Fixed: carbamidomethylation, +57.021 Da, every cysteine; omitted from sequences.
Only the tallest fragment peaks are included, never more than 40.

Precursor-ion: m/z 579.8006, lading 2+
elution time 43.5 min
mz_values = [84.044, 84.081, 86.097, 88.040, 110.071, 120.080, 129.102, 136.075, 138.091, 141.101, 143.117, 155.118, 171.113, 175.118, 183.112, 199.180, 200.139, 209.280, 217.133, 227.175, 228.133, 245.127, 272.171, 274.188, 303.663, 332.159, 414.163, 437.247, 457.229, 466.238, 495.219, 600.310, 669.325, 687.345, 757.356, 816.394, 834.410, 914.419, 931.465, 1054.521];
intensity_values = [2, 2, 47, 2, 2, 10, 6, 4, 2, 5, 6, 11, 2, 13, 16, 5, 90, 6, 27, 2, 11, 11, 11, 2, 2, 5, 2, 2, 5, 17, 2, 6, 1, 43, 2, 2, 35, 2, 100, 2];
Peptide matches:
* NLPFSYYVR 99%
Modified residues: none
Elemental formula: C56H79N13O14
Explained intensity: 84%
Neutral mass: 1157.587 Da
Order not shown by the fragments: N1-L2
Ion assignments: 175.118 -> y1 | 274.188 -> y2 | 437.247 -> y3 | 600.310 -> y4 | 687.345 -> y5 | 834.410 -> y6 | 931.465 -> y7 | 466.238 -> y7(2+) | 228.133 -> b2 | 669.325 -> y5-H2O | 816.394 -> y6-H2O | 457.229 -> y7-H2O(2+) | 200.139 -> a2 | 217.133 -> internal-PF-CO | 245.127 -> internal-PF | 332.159 -> internal-PFS | 414.163 -> internal-SYY | 495.219 -> internal-PFSY | 757.356 -> internal-PFSYYV | 86.097 -> immonium L/I | 120.080 -> immonium F | 136.075 -> immonium Y

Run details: Species: Burkholderia sp. H5.7(2011). Experimental condition: strain: SRS-46; genome: SAMN08567954; material: cells; treatment: untreated (no uranium); dose: 0 µM uranium; time: 1 day; medium: 4 M medium with 0.04% yeast extract. Digested with trypsin. What were the spectra measured on? Q Exactive.